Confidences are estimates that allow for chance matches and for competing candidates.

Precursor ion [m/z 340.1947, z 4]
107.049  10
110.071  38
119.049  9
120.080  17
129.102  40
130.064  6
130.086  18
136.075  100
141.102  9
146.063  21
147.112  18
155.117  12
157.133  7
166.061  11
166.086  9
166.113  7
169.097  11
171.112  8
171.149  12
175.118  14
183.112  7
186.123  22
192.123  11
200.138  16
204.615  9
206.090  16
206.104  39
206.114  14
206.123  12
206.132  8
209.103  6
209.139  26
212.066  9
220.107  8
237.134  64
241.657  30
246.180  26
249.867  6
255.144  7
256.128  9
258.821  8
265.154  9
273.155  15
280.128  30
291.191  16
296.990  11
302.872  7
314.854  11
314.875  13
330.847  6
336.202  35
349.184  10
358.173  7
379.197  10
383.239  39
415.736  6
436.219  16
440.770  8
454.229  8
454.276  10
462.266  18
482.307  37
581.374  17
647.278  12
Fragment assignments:
Imm-H: 110.071
y1-H2O: 129.102
y1-NH3: 130.086
Imm-Y: 136.075
y1: 147.112
b2-NH3: 169.097
b2: 186.123
y3(2+): 192.123
int VH-CO: 209.139
int VH: 237.134
y4(2+): 241.657
y2: 246.180
b3-H2O: 255.144
b3-NH3: 256.128
b3: 273.155
y5(2+): 291.191
int VVH: 336.202
y3: 383.239
b4: 436.219
y4: 482.307
y5: 581.374
b6-NH3: 647.278
Possible sequences:
#1 KGSYNNIVVHVK [99%]
Formula: C61H100N18O17 | Theoretical neutral mass: 1356.7514 Da | Precursor mass error: -1.2 ppm | Cleavages seen: 8 of 11 | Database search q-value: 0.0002 | Species: Mus musculus | Neutral mass: 1356.750 Da

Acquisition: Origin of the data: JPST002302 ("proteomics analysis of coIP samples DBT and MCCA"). Sample source (organism): Mus musculus. Proteins were subjected to digestion with trypsin. Recorded with HCD fragmentation (instrument: Q Exactive).